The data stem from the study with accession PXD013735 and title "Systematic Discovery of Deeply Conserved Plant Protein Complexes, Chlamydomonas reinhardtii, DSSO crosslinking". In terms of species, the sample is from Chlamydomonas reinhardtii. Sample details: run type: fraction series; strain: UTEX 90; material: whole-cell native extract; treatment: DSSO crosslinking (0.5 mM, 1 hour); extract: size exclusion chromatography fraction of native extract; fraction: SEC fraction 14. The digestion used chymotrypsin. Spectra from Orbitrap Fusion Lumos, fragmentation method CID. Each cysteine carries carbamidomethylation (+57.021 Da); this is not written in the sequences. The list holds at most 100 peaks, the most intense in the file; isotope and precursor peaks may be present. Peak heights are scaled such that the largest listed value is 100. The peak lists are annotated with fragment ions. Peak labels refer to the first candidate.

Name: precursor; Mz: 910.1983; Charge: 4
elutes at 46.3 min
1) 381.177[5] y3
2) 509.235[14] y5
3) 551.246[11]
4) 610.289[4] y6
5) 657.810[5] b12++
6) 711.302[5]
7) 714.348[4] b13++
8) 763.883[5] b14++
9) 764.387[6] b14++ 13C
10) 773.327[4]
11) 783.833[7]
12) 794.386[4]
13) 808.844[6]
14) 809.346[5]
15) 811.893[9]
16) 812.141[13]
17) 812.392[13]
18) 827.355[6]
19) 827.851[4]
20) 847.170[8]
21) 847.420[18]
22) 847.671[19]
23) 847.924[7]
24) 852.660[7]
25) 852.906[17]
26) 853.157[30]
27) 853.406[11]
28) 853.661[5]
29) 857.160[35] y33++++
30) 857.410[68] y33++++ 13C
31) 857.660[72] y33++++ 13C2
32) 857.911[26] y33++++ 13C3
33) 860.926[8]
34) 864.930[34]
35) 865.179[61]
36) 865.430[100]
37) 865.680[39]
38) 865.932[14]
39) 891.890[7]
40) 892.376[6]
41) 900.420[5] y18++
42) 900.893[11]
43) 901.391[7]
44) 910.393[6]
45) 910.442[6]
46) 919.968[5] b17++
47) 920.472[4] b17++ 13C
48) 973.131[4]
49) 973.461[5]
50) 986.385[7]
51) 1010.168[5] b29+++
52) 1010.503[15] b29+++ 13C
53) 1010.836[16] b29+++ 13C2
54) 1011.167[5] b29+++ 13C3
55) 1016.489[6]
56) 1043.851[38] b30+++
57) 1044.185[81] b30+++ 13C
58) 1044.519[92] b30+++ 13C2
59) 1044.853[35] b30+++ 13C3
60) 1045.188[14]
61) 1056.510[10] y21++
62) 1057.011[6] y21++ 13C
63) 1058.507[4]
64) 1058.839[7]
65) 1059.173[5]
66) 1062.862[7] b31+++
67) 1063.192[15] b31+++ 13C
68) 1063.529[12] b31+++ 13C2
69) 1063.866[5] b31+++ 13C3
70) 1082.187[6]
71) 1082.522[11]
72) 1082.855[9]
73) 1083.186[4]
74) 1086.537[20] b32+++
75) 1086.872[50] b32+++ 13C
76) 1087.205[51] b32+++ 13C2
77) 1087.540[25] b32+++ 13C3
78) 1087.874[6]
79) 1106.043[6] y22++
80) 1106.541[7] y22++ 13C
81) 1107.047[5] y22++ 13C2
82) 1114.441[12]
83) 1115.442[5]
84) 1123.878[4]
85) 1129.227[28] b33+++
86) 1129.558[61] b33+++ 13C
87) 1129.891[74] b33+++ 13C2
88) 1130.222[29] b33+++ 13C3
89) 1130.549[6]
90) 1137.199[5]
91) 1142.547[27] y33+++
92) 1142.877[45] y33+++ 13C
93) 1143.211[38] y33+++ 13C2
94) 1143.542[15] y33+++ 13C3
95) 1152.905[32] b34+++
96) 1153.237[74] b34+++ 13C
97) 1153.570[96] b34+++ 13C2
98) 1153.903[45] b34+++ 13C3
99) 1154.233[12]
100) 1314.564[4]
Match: VIPAQGTRDDNM(ox)IVVNVGAQSTRDGAM(ox)KATGAQAY
Estimated confidence: 90%
PTMs: oxidation on M12 and oxidation on M27
Matched intensity: 67%
Backbone bonds with an ion: 11 of 34
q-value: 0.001
Neutral mass: 3636.764 Da